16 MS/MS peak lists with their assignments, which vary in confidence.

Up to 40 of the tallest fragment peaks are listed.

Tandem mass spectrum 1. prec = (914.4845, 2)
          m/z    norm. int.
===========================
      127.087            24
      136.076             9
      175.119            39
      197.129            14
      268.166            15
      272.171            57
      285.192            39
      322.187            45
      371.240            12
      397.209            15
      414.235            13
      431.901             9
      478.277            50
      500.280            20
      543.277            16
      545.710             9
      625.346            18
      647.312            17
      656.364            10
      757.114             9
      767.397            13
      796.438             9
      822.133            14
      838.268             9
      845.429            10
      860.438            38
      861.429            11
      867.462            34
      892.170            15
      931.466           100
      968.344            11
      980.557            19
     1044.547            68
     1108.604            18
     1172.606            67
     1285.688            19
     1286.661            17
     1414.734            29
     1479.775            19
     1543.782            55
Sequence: LK[+43.0058]EELQLANVM[+15.9949]EVPR
Confidence: fair, 75%
Runners-up: [+43.0058]-LKEELQLANVM[+15.9949]EVPR (speculative, 10%)
Too few site-determining ions to place the modification firmly.
Identified fragments (best match): {"y(8)": 931.466, "y(9)": 1044.547, "y(10)": 1172.606, "y(2)": 272.171, "y(13)": 1543.782, "y(1)": 175.119, "b(2)": 285.192, "y(7)": 860.438, "y(8)-CH4SO": 867.462, "y(12)": 1414.734, "y(4)": 500.280, "y(11)": 1285.688, "y(13)-CH4SO": 1479.775, "y(9)-CH4SO": 980.557, "y(10)-CH4SO": 1108.604, "y(5)": 647.312, "b(4)": 543.277, "b(2)-NH3": 268.166, "b(3)-NH3": 397.209, "internal VP": 197.129, "b(3)": 414.235, "b(6)-NH3": 767.397, "y(3)": 371.240, "b(5)": 656.364}

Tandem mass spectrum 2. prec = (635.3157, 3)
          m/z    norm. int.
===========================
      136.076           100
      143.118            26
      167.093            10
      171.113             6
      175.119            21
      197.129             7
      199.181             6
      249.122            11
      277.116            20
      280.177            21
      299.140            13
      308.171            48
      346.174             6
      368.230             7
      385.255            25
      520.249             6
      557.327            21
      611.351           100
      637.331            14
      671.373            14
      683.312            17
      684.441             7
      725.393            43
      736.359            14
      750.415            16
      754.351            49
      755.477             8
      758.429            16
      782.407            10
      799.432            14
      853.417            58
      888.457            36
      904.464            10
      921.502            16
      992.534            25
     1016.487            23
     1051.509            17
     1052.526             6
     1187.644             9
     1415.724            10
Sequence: H[+57.0215]LPDYAVYYNPEPLR
Confidence: fair, 70%
Runners-up: none of these (speculative, 30%)
Identified fragments: {"imm Y": 136.076, "y(5)": 611.351, "b(7)": 853.417, "b(6)": 754.351, "b(2)": 308.171, "y(6)": 725.393, "y(7)": 888.457, "internal AV-CO": 143.118, "y(3)": 385.255, "b(8)": 1016.487, "y(1)": 175.119, "a(2)": 280.177, "y(8)": 1051.509, "b(5)": 683.312, "a(1)": 167.093, "y(3)-NH3": 368.230, "internal AV": 171.113, "b(4)": 520.249}

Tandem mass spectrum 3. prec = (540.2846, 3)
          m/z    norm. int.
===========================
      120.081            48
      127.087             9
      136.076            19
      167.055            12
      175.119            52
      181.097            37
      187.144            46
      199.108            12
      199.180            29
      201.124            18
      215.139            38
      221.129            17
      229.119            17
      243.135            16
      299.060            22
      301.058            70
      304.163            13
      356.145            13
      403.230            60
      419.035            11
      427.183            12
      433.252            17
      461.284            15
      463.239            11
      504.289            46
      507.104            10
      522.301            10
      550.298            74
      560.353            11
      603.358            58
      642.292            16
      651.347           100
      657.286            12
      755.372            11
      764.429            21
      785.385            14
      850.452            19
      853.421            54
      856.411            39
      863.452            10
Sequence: LEPEEAFTVVASK[+43.0058]R
Confidence: tentative, 40%
Runners-up: none of these (tentative, 60%)
Identified fragments: {"y(5)": 603.358, "y(1)": 175.119, "imm F": 120.081, "y(4)": 504.289, "a(2)": 215.139, "y(3)": 433.252, "b(2)": 243.135, "internal EPE": 356.145, "internal PEEA": 427.183}

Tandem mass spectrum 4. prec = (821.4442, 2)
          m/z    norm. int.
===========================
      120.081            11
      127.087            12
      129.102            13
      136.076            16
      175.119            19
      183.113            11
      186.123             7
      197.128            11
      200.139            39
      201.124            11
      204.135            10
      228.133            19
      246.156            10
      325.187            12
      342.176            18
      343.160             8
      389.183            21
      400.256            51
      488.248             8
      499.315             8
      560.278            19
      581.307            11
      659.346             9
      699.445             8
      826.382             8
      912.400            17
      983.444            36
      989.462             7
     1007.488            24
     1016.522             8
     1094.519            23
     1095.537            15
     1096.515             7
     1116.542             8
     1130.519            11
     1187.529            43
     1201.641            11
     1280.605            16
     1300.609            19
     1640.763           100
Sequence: [+57.0215]-GLNVDSTGAAISVPVGK
Confidence: speculative, 35%
Runners-up: none of these (fair, 65%)
Identified fragments: {"y(4)": 400.256, "a(2)": 200.139, "b(2)": 228.133, "b(3)": 342.176, "y(1)-H2O": 129.102, "y(13)": 1201.641, "y(2)": 204.135, "y(7)": 699.445, "y(5)": 499.315, "y(2)-H2O": 186.123}

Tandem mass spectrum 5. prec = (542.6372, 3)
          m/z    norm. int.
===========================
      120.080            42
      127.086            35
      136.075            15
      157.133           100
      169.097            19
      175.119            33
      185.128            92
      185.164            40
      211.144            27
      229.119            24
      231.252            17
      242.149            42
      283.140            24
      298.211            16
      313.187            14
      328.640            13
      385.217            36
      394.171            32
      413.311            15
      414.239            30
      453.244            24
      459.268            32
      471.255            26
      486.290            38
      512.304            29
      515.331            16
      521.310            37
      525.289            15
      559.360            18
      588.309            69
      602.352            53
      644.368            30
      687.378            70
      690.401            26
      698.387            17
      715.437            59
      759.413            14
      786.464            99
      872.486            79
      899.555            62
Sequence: K[+43.0058]DALVGAAAVVEAVNR
Confidence: speculative, 35%
Runners-up: none of these (fair, 65%)
Identified fragments: {"y(6)": 687.378, "y(5)": 588.309, "internal AAV": 242.149, "b(8)++": 385.217, "y(1)": 175.119, "y(4)": 459.268, "b(4)": 471.255, "b(4)-H2O": 453.244, "b(7)": 698.387, "internal AAAV": 313.187}

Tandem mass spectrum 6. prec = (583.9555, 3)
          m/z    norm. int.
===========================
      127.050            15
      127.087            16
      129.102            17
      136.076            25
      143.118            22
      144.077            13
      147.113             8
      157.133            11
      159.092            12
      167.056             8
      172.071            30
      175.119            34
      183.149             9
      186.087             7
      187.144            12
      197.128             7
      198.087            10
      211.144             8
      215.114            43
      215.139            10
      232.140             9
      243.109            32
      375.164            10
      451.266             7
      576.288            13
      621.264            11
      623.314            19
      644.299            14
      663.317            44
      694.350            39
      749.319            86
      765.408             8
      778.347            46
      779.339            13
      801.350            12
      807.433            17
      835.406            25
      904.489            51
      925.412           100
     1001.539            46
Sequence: YRD[+57.0215]EQPPLAGDYIR
Confidence: speculative, 30%
Runners-up: YRDE[+57.0215]QPPLAGDYIR (speculative, 20%); [+57.0215]-YRDEQPPLAGDYIR (speculative, 20%); none of these (speculative, 30%)
Too few site-determining ions to place the modification firmly.
Identified fragments (best match): {"b(7)-H2O": 925.412, "b(5)": 749.319, "y(8)": 904.489, "y(9)": 1001.539, "y(6)": 694.350, "y(1)": 175.119, "imm Y": 136.076, "y(5)": 623.314, "y(7)": 807.433, "b(4)": 621.264, "b(5)++": 375.164, "internal PL-CO": 183.149, "internal PL": 211.144, "y(3)": 451.266}

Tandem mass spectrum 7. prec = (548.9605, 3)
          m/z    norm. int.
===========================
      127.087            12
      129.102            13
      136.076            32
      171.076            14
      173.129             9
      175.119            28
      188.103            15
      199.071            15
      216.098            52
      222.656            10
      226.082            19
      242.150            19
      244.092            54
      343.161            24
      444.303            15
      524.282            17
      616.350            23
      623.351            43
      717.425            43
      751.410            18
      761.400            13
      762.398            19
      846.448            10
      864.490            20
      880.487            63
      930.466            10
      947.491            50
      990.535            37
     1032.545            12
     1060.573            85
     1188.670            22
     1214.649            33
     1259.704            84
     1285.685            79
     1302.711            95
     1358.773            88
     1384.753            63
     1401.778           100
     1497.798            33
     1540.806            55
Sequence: NEVAK[+43.0058]ITTEGDLRR
Confidence: fair, 75%
Runners-up: none of these (speculative, 25%)
Identified fragments: {"y(12)": 1401.778, "y(11)": 1302.711, "y(9)": 1060.573, "y(11)-NH3": 1285.685, "y(12)-NH3": 1384.753, "b(2)": 244.092, "a(2)": 216.098, "y(8)": 947.491, "y(10)-NH3": 1214.649, "y(1)": 175.119, "b(3)": 343.161, "y(5)": 616.350, "b(2)-H2O": 226.082, "y(3)": 444.303, "y(8)-NH3": 930.466, "y(7)": 846.448, "y(3)++": 222.656}

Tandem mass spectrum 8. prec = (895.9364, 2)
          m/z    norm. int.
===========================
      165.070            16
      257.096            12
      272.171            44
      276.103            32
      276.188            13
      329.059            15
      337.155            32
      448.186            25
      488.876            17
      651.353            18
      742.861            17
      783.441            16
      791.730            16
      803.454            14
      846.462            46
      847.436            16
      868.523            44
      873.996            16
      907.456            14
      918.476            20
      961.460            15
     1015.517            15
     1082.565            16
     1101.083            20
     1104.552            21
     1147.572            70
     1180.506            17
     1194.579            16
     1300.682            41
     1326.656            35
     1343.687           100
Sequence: none found

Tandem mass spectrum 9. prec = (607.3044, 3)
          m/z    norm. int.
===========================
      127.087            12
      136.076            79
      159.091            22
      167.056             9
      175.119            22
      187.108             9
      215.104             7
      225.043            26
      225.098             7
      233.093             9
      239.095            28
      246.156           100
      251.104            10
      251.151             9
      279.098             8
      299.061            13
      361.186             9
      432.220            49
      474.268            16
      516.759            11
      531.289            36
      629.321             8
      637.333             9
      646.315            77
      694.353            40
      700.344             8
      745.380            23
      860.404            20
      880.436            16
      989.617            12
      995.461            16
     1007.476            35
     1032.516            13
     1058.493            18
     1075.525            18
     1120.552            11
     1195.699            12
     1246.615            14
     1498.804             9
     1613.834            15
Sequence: YDK[+43.0058]LHLFDVDVADAR
Confidence: good, 90%
Molecular formula: C81H122N22O26
Explained intensity: 64%
Identified fragments: {"y(2)": 246.156, "imm Y": 136.076, "y(6)": 646.315, "y(4)": 432.220, "y(5)": 531.289, "y(9)": 1007.476, "y(7)": 745.380, "y(1)": 175.119, "y(8)": 860.404, "b(8)-NH3": 1058.493, "b(8)": 1075.525, "y(10)": 1120.552, "a(2)": 251.104, "internal DV-CO": 187.108, "y(3)": 361.186, "internal LH": 251.151, "y(11)++": 629.321, "b(2)": 279.098, "b(5)": 700.344, "internal DV": 215.104}

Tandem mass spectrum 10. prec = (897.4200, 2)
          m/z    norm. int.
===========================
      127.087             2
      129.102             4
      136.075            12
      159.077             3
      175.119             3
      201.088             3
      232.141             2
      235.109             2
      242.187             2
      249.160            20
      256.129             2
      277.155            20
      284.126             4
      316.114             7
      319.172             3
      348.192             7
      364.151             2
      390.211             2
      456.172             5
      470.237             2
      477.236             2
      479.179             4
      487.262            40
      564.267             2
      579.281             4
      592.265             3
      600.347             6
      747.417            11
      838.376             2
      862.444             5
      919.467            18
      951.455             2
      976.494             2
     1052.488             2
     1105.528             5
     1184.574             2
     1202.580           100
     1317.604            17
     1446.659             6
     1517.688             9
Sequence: LYAEDPE[+57.0215]GDFLPASGR
Confidence: fair, 70%
Runners-up: LYAEDPEGD[+57.0215]FLPASGR (speculative, 5%); none of these (speculative, 25%)
Too few site-determining ions to place the modification firmly.
Identified fragments (best match): {"y(11)": 1202.580, "y(5)": 487.262, "b(2)": 277.155, "a(2)": 249.160, "y(9)": 919.467, "y(12)": 1317.604, "imm Y": 136.075, "y(7)": 747.417, "y(14)": 1517.688, "internal AED": 316.114, "b(3)": 348.192, "y(13)": 1446.659, "y(6)": 600.347, "y(10)": 1105.528, "internal DPE[+57.0215]G": 456.172, "y(8)": 862.444, "internal YAED": 479.179, "internal PE[+57.0215]": 284.126, "y(1)": 175.119, "b(5)": 592.265, "internal AE": 201.088, "y(3)": 319.172, "internal AS": 159.077, "internal YA": 235.109, "y(2)": 232.141, "a(5)": 564.267, "internal PAS": 256.129, "y(5)-NH3": 470.237, "internal YAE": 364.151, "y(4)": 390.211, "y(11)-H2O": 1184.574, "b(4)": 477.236}

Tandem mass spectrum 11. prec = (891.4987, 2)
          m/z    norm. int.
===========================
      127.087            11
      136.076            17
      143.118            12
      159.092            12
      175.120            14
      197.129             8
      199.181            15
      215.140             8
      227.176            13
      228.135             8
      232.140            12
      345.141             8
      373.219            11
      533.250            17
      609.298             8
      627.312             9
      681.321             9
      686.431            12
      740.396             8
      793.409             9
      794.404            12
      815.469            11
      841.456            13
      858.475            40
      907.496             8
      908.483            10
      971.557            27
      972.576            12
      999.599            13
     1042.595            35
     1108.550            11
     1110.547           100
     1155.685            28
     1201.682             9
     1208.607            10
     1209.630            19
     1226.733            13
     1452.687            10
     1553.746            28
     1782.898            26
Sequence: GLAGADAALALGDLAVK[+43.0058]GR
Confidence: good, 85%
Runners-up: none of these (speculative, 15%)
Molecular formula: C76H132N24O25
Explained intensity: 39%
Identified fragments: {"y(8)": 858.475, "y(10)": 1042.595, "y(11)": 1155.685, "y(9)": 971.557, "b(14)": 1209.630, "y(1)": 175.120, "y(8)-NH3": 841.456, "y(12)": 1226.733, "a(2)": 143.118, "y(6)": 686.431, "y(2)": 232.140, "b(8)": 627.312, "b(10)-H2O": 793.409, "b(8)-H2O": 609.298, "b(9)": 740.396}

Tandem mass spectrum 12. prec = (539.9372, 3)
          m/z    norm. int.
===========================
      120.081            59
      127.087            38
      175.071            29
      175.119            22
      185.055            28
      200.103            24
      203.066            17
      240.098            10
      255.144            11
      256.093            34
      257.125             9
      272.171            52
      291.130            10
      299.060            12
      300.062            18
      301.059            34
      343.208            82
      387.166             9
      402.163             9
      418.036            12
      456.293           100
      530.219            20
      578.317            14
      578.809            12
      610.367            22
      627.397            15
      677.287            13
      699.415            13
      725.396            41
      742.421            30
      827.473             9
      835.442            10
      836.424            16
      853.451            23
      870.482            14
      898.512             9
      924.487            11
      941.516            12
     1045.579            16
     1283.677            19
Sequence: DSAQQFAQDK[+43.0058]LAPR
Confidence: good, 90%
Molecular formula: C68H108N22O24
Explained intensity: 72%
Identified fragments: {"y(4)": 456.293, "y(3)": 343.208, "imm F": 120.081, "y(2)": 272.171, "y(6)-NH3": 725.396, "b(3)-H2O": 256.093, "y(6)": 742.421, "a(2)": 175.071, "b(2)-H2O": 185.055, "internal AQ": 200.103, "y(7)-NH3": 853.451, "y(1)": 175.119, "y(5)-NH3": 610.367, "b(5)": 530.219, "b(2)": 203.066, "y(5)": 627.397, "y(7)": 870.482, "b(6)": 677.287, "y(8)": 941.516, "y(8)-NH3": 924.487, "y(2)-NH3": 255.144, "b(4)": 402.163, "internal QQ": 257.125}

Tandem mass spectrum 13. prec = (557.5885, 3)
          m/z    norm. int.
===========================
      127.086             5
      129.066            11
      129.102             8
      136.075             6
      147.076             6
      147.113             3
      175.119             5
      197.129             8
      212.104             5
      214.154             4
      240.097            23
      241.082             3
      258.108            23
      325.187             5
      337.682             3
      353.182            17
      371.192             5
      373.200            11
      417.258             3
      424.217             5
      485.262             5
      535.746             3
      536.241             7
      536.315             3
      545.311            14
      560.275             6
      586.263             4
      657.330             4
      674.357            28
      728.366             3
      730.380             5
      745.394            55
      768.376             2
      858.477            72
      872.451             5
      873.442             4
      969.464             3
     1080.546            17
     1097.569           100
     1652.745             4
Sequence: QEIETTSDYD[+57.0215]REK
Confidence: speculative, 20%
Runners-up: QIEETTSDYD[+57.0215]REK (speculative, 5%); QIEETTSD[+57.0215]YDREK (speculative, 5%); QIEETTSDYDRE[+57.0215]K (speculative, 5%); none of these (fair, 65%)
Identified fragments (best match): {"b(2)": 258.108, "b(2)-H2O": 240.097, "b(3)-H2O": 353.182, "y(1)-H2O": 129.102, "imm Y": 136.075, "b(3)": 371.192, "y(9)++": 586.263, "y(8)++": 535.746, "b(2)-NH3": 241.082, "y(1)": 147.113}

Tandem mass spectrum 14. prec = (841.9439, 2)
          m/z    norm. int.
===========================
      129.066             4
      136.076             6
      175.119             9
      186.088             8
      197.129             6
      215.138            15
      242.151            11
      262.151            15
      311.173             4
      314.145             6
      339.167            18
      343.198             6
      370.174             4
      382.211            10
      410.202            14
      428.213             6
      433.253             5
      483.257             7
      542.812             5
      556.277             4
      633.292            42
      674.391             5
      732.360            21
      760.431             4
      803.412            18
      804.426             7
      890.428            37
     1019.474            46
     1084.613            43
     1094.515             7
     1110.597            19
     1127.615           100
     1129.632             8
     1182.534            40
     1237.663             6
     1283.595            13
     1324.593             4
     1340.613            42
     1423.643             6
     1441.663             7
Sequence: EIGGAQPQVEQLK[+43.0058]SR
Confidence: tentative, 40%
Runners-up: none of these (tentative, 60%)
Identified fragments: {"y(9)": 1127.615, "y(9)-NH3": 1110.597, "b(4)-H2O": 339.167, "y(2)": 262.151, "a(2)": 215.138, "b(5)-H2O": 410.202, "y(1)": 175.119, "internal GGA": 186.088, "y(10)-H2O": 1237.663, "internal GGAQ": 314.145, "b(5)": 428.213, "y(3)": 433.253, "y(5)": 674.391, "b(6)": 556.277}

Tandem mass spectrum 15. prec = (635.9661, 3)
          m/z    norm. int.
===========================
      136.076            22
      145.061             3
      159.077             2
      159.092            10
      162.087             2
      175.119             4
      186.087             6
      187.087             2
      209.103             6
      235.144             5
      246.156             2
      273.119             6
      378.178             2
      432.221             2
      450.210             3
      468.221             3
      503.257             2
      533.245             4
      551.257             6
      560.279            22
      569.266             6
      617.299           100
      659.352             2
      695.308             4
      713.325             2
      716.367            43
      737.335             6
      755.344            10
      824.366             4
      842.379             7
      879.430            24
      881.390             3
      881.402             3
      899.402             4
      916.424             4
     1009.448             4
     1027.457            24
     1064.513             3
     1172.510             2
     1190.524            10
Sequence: [+43.0058]-TYPEARHELFNESNR
Confidence: tentative, 40%
Runners-up: none of these (tentative, 60%)
Identified fragments: {"b(8)": 1027.457, "y(7)": 879.430, "imm Y": 136.076, "b(8)-H2O": 1009.448, "y(1)": 175.119, "b(7)-NH3": 881.390, "b(1)": 145.061}

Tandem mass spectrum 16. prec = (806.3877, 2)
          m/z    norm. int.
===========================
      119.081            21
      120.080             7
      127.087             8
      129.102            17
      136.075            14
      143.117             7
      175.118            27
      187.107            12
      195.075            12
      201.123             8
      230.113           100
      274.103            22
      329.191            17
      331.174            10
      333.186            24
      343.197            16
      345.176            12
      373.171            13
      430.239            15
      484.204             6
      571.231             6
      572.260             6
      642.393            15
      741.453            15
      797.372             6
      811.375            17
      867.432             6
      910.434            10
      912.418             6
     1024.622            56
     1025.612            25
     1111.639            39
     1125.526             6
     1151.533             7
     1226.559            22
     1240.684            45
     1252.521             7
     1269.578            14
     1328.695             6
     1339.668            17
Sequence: TQLTEEVFDC[+57.0215]AK[+43.0058]K
Confidence: speculative, 35%
Runners-up: none of these (fair, 65%)
Identified fragments: {"b(2)": 230.113, "y(6)": 811.375, "y(1)-H2O": 129.102, "b(3)": 343.197, "y(10)": 1269.578, "imm F": 120.080}

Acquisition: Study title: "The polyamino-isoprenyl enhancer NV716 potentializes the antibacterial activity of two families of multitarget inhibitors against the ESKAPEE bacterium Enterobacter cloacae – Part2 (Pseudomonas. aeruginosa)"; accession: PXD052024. In terms of species, the sample is from Pseudomonas aeruginosa BWHPSA046. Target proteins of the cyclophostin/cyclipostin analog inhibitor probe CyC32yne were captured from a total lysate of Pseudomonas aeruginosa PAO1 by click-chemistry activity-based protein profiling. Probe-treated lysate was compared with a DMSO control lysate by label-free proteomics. Protein cleavage by trypsin. Tandem mass spectra were obtained on Q Exactive Plus. These are deconvoluted peaks, so an ion of higher charge, the precursor included, can appear at its 1+ m/z.